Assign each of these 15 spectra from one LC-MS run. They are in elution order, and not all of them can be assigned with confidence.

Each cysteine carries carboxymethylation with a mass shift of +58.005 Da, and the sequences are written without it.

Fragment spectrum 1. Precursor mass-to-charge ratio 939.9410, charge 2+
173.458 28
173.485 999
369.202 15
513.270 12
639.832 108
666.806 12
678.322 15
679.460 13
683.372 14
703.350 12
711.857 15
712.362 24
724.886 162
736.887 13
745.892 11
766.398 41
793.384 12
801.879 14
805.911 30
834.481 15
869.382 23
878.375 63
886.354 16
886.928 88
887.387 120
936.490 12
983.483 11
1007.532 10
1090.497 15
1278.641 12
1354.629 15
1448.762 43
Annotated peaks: no ion series assigned
Best candidate: unknown

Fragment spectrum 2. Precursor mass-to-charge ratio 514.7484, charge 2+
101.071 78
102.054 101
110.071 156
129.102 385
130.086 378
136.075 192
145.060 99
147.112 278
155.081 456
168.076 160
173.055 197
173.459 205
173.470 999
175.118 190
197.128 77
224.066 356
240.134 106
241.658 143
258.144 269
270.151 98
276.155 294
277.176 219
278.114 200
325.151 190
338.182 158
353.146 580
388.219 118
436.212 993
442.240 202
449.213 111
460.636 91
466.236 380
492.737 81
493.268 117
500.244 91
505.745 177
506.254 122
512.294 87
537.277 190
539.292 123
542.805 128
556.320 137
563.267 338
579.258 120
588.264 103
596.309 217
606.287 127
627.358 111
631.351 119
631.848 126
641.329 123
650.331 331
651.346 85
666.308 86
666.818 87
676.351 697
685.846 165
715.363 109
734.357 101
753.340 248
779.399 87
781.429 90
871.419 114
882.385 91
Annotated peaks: no ion series assigned
Best candidate: no peptide assigned

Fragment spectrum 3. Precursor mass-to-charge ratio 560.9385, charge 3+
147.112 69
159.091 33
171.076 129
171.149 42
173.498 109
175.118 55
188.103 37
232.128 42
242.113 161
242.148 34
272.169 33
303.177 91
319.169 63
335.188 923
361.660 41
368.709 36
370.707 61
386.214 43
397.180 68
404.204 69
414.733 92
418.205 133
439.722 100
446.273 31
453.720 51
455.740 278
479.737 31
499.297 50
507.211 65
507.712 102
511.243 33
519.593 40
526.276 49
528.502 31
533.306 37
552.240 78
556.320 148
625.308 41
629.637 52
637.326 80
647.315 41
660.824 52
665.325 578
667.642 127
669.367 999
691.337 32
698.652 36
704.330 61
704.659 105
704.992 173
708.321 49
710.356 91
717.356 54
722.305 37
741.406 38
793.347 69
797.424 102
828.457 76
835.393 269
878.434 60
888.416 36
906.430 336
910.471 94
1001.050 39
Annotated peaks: no ion series assigned
Best candidate: not identified

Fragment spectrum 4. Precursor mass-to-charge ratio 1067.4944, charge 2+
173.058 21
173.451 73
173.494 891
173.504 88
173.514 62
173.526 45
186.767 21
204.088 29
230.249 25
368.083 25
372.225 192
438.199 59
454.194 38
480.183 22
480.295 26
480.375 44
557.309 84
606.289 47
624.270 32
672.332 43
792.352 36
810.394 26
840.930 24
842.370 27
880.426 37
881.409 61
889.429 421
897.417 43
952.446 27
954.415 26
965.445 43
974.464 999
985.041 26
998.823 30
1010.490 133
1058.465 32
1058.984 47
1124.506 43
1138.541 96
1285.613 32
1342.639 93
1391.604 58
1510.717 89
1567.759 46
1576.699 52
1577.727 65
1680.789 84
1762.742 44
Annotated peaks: no ion series assigned
Best candidate: no reliable match

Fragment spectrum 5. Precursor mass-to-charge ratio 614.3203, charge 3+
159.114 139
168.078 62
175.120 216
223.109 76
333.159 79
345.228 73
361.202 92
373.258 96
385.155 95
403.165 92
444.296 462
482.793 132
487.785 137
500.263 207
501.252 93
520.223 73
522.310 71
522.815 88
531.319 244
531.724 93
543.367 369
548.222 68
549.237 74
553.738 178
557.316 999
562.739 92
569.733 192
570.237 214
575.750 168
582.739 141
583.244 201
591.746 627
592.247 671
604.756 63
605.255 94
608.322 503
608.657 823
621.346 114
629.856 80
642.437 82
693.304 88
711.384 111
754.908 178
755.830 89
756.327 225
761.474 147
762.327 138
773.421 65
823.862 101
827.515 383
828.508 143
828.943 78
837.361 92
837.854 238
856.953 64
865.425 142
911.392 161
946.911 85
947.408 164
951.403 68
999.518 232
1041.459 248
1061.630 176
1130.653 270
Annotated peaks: no ion series assigned
Best candidate: unassigned

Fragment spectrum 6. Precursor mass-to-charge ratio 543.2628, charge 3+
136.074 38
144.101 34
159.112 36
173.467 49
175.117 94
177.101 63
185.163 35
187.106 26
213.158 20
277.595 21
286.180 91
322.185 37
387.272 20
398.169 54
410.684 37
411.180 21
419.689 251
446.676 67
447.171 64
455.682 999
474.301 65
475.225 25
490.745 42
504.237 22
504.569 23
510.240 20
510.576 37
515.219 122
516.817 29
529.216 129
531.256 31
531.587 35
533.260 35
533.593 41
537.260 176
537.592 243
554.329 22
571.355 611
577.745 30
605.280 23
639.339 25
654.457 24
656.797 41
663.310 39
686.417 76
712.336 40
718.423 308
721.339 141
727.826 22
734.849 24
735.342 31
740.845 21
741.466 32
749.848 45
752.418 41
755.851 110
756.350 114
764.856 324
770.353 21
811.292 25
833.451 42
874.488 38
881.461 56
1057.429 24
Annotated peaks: no ion series assigned
Best candidate: no peptide assigned

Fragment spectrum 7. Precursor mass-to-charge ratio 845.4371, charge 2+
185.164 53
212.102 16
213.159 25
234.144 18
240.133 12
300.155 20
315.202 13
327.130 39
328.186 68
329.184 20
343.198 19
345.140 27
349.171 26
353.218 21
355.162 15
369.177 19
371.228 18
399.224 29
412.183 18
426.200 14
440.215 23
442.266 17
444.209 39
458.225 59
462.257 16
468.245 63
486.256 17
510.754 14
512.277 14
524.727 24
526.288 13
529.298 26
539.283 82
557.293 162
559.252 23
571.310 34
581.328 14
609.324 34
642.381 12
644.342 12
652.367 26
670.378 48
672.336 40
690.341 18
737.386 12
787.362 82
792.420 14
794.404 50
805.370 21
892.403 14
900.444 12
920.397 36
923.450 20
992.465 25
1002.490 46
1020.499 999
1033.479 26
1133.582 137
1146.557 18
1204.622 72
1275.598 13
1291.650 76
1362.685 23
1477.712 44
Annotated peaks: no ion series assigned
Best candidate: unassigned

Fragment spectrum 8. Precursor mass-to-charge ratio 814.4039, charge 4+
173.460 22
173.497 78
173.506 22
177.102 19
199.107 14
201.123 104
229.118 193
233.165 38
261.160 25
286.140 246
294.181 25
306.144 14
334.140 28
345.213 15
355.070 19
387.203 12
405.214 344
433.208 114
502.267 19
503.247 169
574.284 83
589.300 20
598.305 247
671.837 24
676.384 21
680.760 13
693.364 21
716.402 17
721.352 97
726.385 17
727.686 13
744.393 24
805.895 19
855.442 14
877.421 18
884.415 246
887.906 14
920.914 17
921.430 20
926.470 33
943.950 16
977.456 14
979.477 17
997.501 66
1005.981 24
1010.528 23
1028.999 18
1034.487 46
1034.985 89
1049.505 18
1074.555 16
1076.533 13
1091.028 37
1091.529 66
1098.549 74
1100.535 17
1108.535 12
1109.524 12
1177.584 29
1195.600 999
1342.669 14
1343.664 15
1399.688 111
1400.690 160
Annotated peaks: no ion series assigned
Best candidate: no confident match

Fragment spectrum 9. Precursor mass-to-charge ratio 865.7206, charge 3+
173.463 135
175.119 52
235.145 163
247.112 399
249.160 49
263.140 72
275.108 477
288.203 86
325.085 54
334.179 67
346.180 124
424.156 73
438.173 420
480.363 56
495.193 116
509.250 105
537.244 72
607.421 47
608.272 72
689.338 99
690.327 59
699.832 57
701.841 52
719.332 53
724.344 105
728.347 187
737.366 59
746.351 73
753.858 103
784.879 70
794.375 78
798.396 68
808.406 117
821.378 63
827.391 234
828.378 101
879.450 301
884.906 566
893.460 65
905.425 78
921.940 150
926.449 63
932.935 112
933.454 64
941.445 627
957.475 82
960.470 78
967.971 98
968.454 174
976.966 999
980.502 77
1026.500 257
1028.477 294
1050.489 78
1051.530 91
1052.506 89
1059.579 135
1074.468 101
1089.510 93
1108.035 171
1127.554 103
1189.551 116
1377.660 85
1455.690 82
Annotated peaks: 175.119 (y1 +R) | 288.203 (y2 +I) | 346.180 (y6²⁺) | 325.085 (b2 +CY) | 438.173 (b3 +L) | 537.244 (b4 +V)
Best candidate: CYLVSCPHKENCQPKQMGSIR (30%)

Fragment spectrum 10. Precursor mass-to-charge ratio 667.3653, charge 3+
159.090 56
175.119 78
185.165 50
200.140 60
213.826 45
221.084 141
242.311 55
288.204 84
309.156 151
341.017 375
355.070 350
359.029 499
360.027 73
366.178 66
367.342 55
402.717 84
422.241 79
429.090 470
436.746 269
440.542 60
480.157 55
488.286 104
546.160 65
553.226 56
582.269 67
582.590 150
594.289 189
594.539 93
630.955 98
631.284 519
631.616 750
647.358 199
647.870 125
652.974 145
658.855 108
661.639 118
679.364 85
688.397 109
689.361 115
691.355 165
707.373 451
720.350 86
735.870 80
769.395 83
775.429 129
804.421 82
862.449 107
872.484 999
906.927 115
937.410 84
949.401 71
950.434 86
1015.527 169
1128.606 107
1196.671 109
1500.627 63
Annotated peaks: no ion series assigned
Best candidate: unknown

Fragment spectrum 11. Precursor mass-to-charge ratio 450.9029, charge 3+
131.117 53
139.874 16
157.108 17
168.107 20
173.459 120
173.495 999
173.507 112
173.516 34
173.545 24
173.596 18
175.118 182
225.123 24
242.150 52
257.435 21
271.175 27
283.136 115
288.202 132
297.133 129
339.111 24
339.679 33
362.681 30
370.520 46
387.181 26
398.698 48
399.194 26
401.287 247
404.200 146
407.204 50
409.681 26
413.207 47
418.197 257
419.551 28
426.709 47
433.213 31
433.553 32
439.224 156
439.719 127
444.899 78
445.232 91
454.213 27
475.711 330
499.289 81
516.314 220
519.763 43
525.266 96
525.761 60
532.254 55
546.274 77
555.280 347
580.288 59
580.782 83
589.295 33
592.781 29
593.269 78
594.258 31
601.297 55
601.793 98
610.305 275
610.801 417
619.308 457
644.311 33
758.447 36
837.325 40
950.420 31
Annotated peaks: no ion series assigned
Best candidate: unassigned

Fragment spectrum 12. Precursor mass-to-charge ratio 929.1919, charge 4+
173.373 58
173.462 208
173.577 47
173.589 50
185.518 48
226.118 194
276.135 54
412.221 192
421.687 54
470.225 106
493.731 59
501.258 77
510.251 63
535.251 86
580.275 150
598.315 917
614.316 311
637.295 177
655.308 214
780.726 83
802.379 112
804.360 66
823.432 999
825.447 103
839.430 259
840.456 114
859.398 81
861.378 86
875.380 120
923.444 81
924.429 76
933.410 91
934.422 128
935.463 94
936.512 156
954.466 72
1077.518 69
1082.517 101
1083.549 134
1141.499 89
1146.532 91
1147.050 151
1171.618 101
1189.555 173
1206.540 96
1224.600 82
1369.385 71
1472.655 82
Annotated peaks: no ion series assigned
Best candidate: unknown

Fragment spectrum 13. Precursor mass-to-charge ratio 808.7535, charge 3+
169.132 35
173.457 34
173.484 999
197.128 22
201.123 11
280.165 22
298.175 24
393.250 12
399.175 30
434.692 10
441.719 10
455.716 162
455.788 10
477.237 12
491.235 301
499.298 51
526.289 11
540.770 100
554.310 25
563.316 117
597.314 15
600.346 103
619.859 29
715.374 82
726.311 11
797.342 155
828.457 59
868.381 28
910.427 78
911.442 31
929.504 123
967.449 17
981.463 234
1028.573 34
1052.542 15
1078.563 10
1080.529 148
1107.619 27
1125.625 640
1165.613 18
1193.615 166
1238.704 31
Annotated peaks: no ion series assigned
Best candidate: no peptide assigned

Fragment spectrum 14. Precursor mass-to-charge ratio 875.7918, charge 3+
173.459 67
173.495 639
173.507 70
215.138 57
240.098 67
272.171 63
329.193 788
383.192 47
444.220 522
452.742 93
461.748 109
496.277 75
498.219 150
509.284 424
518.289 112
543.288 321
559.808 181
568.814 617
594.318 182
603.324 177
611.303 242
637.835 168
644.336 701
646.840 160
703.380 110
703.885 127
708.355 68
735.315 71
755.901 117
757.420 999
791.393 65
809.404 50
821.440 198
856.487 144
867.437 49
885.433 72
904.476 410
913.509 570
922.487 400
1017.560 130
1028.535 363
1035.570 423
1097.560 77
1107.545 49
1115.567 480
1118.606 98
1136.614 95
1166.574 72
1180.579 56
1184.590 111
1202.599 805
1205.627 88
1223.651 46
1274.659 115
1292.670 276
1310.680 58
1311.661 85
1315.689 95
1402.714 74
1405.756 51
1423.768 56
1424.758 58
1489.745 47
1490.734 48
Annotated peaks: no ion series assigned
Best candidate: unidentified

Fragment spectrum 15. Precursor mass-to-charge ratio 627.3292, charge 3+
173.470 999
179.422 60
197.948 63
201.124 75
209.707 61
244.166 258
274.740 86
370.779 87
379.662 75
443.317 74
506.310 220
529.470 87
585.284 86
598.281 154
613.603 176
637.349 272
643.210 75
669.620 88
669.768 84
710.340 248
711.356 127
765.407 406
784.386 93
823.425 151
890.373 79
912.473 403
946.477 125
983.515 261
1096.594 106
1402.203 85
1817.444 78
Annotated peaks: 506.310 (y4) | 637.349 (y5 +M) | 765.407 (y6 +Q) | 912.473 (y7 +F) | 983.515 (y8 +A) | 1096.594 (y9 +L) | 585.284 (b6) | 784.386 (b8 +AQ) | 598.281 (int(PDSVAQ))
Best candidate: VSPDSVAQLAFQMAFLR (90%)
Bonds covered: 7 of 16
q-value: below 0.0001
Residues whose order the peaks leave open: V1-V6, A7-Q8, A14-R17

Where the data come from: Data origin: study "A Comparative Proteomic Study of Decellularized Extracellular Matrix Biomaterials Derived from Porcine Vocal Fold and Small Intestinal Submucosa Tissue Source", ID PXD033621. The sample was sourced from Sus scrofa. Conditions of this sample: material: vocal fold; treatment: native (not decellularized). Protein digestion was performed with trypsin. Acquisition instrument: Orbitrap Fusion.